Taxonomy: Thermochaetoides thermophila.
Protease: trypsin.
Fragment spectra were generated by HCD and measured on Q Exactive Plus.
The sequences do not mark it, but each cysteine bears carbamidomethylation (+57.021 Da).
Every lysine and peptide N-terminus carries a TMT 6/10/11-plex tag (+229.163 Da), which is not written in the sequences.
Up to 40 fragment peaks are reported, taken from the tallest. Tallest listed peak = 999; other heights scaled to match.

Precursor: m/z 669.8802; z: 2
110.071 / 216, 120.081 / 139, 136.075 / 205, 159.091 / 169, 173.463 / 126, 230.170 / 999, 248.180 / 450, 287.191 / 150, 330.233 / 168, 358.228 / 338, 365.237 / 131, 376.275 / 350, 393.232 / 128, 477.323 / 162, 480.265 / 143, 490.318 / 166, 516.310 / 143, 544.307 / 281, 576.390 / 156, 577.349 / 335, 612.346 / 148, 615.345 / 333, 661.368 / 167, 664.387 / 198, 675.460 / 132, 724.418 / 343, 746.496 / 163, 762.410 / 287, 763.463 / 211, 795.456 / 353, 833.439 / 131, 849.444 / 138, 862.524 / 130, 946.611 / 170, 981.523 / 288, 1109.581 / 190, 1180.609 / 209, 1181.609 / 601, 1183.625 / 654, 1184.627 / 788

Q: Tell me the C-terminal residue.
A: K, that is, lysine.

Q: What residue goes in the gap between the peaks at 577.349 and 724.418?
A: The match is phenylalanine (F): gap 147.069, residue mass 147.068.

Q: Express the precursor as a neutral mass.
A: Result 1337.746 Da; calc: (m/z − 1.00728) × 2.

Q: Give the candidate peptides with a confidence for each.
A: GAWAFSNK
Certainty: 0.99

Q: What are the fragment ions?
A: 120.08 -> imm. F; 159.09 -> imm. W; 230.17 -> tag ion; 287.19 -> b1; 330.23 -> a2; 358.23 -> b2; 376.28 -> y1; 490.32 -> y2; 516.31 -> a3; 544.31 -> b3; 577.35 -> y3; 615.35 -> b4; 661.37 -> prec-NH3++; 724.42 -> y4; 762.41 -> b5; 795.46 -> y5; 849.44 -> b6
Probable second peptide in the scan: YSLAVVTK, 2+, precursor 669.92. Ions: 477.32 -> y2; 480.27 -> b2; 576.39 -> y3; 664.39 -> b4; 675.46 -> y4; 746.50 -> y5; 862.52 -> b6; 946.61 -> y7